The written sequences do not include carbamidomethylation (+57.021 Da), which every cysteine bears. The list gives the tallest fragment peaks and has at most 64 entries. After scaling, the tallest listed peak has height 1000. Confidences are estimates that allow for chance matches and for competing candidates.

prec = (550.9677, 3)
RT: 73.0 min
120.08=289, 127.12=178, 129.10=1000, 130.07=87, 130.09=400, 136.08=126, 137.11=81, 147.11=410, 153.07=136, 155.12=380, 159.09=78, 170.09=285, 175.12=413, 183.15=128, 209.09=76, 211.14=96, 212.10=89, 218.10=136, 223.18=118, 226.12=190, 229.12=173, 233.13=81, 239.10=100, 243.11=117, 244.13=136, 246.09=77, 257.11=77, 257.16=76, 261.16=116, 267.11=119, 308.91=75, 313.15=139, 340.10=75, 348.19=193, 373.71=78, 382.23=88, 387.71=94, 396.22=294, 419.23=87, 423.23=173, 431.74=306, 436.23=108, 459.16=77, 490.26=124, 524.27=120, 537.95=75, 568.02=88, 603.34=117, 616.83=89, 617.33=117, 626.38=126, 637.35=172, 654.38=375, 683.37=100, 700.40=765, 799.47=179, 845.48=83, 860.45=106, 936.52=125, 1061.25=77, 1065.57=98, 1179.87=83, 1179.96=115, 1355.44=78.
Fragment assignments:
a1 127.12
y1-H2O 129.10
y1-NH3 130.09
y1 147.11
b1 155.12
y2-NH3 244.13
y2 261.16
y3 348.19
b7-NH3++ 387.71
b7++ 396.22
y4 419.23
b8-NH3++ 423.23
b8++ 431.74
b5-NH3 524.27
b11++ 616.83
b11++ M+1 617.33
a6 626.38
b6-NH3 637.35
b6 654.38
y8 860.45
Shortlist:
- [+26.0157]-KITDGLHALQEASNK, probability 0.90
Modified residues: an acetaldehyde adduct on the N-terminus
Precursor error: +4.6 ppm
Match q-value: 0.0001
Protein match: Structural maintenance of chromosomes protein 2 (SMC2, O95347)
Precursor neutral mass: 1649.881 Da
Order not shown by the fragments: I2-L6, L9-E11

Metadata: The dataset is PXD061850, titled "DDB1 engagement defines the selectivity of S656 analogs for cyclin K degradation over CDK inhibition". The sample was taken from Homo sapiens. Sample details: strain: OCI-AML5; material: cells. The proteins had been digested by trypsin. Instrument: Q Exactive HF; fragmentation: HCD.